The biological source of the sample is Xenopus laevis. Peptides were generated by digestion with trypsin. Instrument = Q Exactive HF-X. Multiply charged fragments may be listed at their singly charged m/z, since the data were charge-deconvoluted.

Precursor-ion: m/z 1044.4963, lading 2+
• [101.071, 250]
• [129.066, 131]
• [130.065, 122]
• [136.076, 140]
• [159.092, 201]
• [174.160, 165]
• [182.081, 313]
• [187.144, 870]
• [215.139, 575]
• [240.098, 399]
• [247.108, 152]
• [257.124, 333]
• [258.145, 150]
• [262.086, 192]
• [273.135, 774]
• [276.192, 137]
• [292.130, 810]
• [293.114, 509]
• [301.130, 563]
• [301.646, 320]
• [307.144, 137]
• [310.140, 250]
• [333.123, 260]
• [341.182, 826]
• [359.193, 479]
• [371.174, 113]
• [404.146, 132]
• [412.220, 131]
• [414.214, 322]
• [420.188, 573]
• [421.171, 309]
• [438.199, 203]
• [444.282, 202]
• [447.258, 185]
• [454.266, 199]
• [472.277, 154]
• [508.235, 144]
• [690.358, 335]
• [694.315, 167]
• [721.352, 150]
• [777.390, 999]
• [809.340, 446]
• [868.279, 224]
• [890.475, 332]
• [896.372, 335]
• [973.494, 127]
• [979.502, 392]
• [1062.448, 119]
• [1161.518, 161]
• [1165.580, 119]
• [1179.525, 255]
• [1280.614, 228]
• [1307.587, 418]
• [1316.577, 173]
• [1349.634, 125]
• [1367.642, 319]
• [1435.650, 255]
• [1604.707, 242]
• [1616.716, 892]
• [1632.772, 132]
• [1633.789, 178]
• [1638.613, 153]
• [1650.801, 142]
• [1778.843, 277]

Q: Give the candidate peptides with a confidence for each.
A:
- TISGLPC[Carbamidomethyl]LHWDSPSVQQY (99%)

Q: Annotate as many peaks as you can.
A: 101.071: imm(Q), 136.076: imm(Y), 159.092: imm(W), 182.081: y1, 187.144: a2, 215.139: b2, 257.124: internal QQ, 258.145: internal ISG, 292.130: y2-H2O, 293.114: y2-NH3, 310.140: y2, 341.182: b4-H2O, 359.193: b4, 371.174: internal LPC[Carbamidomethyl], 412.220: internal PSVQ, 420.188: y3-H2O, 421.171: y3-NH3, 438.199: y3, 444.282: a5, 454.266: b5-H2O, 472.277: b5, 508.235: internal PC[Carbamidomethyl]LH, 694.315: internal PC[Carbamidomethyl]LHW, 721.352: y6, 809.340: internal PC[Carbamidomethyl]LHWD, 979.502: b9, 1165.580: b10, 1280.614: b11, 1349.634: b12-H2O, 1367.642: b12, 1616.716: y13, 1632.772: b15-H2O, 1633.789: b15-H2O M+1, 1650.801: b15, 1778.843: b16